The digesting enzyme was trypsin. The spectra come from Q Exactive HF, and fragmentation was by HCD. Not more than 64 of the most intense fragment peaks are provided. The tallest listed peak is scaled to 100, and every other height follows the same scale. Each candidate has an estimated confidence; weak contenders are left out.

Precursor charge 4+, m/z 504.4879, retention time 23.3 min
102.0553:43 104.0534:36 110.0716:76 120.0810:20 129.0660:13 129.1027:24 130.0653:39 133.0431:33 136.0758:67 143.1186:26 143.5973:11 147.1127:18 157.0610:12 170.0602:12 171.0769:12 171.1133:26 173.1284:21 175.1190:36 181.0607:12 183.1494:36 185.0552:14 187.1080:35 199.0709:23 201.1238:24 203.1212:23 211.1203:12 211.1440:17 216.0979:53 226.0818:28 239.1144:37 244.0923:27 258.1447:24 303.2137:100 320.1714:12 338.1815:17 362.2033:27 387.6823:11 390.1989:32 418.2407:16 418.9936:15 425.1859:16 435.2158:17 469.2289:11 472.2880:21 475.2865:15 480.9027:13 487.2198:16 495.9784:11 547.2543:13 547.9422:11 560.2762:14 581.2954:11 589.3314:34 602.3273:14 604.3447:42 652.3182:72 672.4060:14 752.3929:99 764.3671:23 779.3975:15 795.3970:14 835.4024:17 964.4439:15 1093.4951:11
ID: NEMVTHPLEEAC(+57.02)SVDKR 0.99
PTMs: carbamidomethylation on C12; Elemental formula: C82H135N25O30S2; Theoretical neutral mass: 2013.9248 Da; Error: -1.1 ppm; Neutral mass: 2013.922 Da
Peak annotations: Imm-E = 102.0553 | Imm-M = 104.0534 | Imm-H = 110.0716 | Imm-C(cam) = 133.0431 | y2-17^2 = 143.5973 | y1 = 175.1190 | a2 = 216.0979 | b2-18 = 226.0818 | b2 = 244.0923 | y2 = 303.2137 | int VTH-18 = 320.1714 | int VTH = 338.1815 | y3 = 418.2407 | y11^3 = 435.2158 | int PLEE = 469.2289 | y12^3 = 480.9027 | y9^2 = 547.2543 | y5 = 604.3447 | y11^2 = 652.3182 | y6 = 764.3671 | y7 = 835.4024 | y8 = 964.4439 | y9 = 1093.4951
Probably mixed in: SGIYNIGTGK (2+, m/z 505.27): y1 = 147.1127 | b3 = 258.1447 | y4 = 362.2033 | y5 = 475.2865 | y6 = 589.3314 | y7 = 752.3929